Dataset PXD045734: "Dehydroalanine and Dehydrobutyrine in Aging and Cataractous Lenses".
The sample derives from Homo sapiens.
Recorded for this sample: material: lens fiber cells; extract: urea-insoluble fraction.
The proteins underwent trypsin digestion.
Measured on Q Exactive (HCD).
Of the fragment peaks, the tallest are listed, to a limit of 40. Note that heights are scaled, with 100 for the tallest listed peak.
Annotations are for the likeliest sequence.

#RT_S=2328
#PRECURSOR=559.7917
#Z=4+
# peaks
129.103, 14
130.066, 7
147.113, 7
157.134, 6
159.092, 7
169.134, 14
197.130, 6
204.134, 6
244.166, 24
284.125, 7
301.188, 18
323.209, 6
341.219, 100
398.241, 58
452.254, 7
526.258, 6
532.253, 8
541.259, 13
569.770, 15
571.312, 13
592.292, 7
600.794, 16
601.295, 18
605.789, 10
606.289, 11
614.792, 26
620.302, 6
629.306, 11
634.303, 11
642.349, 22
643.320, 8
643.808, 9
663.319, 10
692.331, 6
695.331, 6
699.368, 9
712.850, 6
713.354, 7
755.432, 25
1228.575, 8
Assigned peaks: no assignments
Interpretation: none found
Precursor neutral mass: 2235.138 Da